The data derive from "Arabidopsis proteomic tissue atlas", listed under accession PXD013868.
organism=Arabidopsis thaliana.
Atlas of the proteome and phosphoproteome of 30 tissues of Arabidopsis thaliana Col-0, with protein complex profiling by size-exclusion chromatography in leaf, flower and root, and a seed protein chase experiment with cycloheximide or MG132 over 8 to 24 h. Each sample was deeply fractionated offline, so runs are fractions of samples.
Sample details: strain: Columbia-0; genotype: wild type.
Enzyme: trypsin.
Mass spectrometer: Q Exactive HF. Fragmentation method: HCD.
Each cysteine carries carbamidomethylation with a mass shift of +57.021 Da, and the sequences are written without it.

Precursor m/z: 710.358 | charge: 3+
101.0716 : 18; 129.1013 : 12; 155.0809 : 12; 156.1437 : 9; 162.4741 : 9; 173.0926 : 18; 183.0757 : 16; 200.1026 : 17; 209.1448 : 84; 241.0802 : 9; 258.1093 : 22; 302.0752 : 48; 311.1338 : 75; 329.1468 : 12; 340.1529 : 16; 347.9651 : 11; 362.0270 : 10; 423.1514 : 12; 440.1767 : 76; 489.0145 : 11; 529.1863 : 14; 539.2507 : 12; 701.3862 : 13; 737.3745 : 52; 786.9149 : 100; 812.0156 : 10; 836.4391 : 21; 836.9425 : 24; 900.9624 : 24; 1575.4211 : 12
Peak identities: 701.3862 is y(6), 737.3745 is y(13)(2+), 786.9149 is y(14)(2+) +V, 836.4391 is y(15)(2+) +V, 900.9624 is y(16)(2+) +E, 329.1468 is b(3) +EAQ, 129.1013 is y(1)-H2O, 183.0757 is b(2)-H2O, 311.1338 is b(3)-H2O, 440.1767 is b(4)-H2O, 539.2507 is b(5)-H2O, 173.0926 is a(2), 200.1026 is int AQ, 258.1093 is int QE, 101.0716 is Imm-Q, 836.9425 is y(15)(2+) M+1
Best candidate: EAQEVVTEADVEKKPAEEK
Match probability: 90%
Not ruled out: none close
Chemical formula: C90H149N23O36
Calculated mass: 2128.0536 Da
Intensity explained: 66%
Bonds covered: 5 of 18
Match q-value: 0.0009
Observed mass: 2128.052 Da
Order not fixed by the main ion series: E1-Q3, T7-K13, K14-K19